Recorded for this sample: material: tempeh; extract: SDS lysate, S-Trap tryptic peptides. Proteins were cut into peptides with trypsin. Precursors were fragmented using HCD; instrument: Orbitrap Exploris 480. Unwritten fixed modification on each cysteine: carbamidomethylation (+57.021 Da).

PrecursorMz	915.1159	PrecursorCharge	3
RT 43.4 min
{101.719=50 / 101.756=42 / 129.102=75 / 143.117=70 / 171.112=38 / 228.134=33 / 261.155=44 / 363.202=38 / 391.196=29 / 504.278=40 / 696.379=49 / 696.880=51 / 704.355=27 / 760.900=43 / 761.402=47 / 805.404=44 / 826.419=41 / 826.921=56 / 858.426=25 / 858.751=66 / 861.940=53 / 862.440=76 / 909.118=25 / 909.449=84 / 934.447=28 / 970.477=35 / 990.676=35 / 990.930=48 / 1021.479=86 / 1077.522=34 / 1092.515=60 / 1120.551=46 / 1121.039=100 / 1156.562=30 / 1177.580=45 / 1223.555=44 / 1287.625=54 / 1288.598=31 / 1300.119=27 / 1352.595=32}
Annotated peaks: y2 (261.155), y7 (704.355), y8 (805.404), y9 (934.447), y10 (1021.479), y11 (1092.515), y12 (1223.555), y13 (1352.595), b2 (171.112), b3 (228.134), b4 (391.196), b5 (504.278), b13(2+) (696.379), b14(2+) (760.900), b15(2+) (826.419), b16(2+) (861.940), y1-18 (129.102), a2 (143.117), a4 (363.202), p-18(3+) (909.118), p-17(3+) (909.449), b13(2+) isotope (696.880), b14(2+) isotope (761.402), b15(2+) isotope (826.921), b16(2+) isotope (862.440)
ID: AVGYLSGKKEETKEMASETAEATANK
Estimated confidence: 99%
Next best: -
Modifications: none; Theoretical neutral mass: 2742.3382 Da; Error: -4.5 ppm; Explained intensity: 65%; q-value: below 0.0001; Precursor neutral mass: 2742.326 Da; Order not shown by the fragments: A1-V2, S6-K13, A20-A24, N25-K26